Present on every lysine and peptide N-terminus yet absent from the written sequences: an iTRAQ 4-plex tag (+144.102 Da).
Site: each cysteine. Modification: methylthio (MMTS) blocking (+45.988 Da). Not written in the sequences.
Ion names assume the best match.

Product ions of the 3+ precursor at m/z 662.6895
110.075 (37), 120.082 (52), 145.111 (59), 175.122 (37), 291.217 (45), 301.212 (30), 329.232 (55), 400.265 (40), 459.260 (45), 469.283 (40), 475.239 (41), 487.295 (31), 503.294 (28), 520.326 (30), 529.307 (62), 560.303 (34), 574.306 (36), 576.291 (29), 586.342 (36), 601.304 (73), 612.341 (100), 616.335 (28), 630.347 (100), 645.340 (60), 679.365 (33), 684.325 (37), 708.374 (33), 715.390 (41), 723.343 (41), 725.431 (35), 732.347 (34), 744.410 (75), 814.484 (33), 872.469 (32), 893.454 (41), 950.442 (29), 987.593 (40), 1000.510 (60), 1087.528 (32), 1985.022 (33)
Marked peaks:
475.24,y(3)
574.31,y(4)
645.34,y(5)
744.41,y(6)
872.47,y(7)
329.23,b(2)
400.27,b(3)
529.31,b(4)
612.34,b(5)-18
725.43,b(6)-18
Assignment: AIAETLATAGAQVAVHYR
Match confidence: 99%
Modified residues: only the fixed ones | Elemental formula: C85[13C]3H144N25[15N]O26 | Explained intensity: 31% | Bond coverage: 8 of 17 | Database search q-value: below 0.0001 | Protein match: SDR family NAD(P)-dependent oxidoreductase (DN052_14700, A0A2W1KBA0) | Organism: Acidithiobacillus ferrooxidans

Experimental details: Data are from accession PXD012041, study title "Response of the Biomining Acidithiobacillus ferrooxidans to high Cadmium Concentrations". Source species: Acidithiobacillus ferrooxidans ATCC 53993. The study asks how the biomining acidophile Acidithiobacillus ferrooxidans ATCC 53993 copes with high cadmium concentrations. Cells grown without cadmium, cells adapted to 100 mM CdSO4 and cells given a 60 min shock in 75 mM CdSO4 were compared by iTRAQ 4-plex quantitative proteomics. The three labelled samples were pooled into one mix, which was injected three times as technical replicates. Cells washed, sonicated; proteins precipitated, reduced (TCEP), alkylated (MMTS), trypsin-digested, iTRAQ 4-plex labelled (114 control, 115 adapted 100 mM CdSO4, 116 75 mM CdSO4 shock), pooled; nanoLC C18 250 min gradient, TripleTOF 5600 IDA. Sample conditions: strain: ATCC 53993; material: cells; itraq mix: control (114), adapted to 100 mM CdSO4 (115), 60 min shock in 75 mM CdSO4 (116). The proteins had been digested by trypsin. Note that the instrument was TripleTOF 5600.